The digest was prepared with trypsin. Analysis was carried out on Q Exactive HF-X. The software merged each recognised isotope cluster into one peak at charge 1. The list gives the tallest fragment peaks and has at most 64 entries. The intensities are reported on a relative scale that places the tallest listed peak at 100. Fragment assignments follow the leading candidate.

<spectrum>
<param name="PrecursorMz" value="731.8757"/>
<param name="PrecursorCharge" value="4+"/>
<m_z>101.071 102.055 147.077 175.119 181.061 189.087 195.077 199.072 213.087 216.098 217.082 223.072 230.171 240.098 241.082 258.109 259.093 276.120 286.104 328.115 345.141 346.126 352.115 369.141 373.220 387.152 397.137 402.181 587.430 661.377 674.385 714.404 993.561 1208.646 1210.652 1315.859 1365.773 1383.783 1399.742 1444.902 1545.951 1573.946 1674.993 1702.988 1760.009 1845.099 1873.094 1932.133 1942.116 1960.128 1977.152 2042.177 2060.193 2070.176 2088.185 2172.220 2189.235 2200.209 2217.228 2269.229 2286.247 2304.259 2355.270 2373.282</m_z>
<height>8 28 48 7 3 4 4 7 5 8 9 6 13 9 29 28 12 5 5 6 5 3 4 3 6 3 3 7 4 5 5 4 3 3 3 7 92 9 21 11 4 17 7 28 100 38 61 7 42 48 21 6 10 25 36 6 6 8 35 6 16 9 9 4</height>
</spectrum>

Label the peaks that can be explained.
{"147.077": "y1", "276.120": "y2", "587.430": "b1", "1315.859": "b5", "1444.902": "b6", "1573.946": "b7", "1702.988": "b8", "1760.009": "b9", "1873.094": "b10", "1960.128": "b11", "2088.185": "b12", "2217.228": "b13", "2304.259": "b14", "258.109": "y2-H2O", "259.093": "y2-NH3", "387.152": "y3-H2O", "1942.116": "b11-H2O", "2070.176": "b12-H2O", "2200.209": "b13-NH3", "2286.247": "b14-H2O", "2373.282": "b15-H2O", "1545.951": "a7", "1674.993": "a8", "1845.099": "a10", "1932.133": "a11", "2060.193": "a12", "2189.235": "a13", "189.087": "int(ES-CO)", "199.072": "int(ES-H2O)", "216.098": "int(SQ)", "217.082": "int(ES)", "328.115": "int(SEE-H2O)", "345.141": "int(SQE)", "346.126": "int(SEE)", "101.071": "imm. Q", "102.055": "imm. E", "230.171": "intact tag"}

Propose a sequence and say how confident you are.
[TMT6plex]-K[TMT6plex]LEK[TMT6plex]EEEEGISQESSEEEQ
Confidence: near certain

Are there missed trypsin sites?
The missed-cleavage count is 2, with no cut after K1 and K4.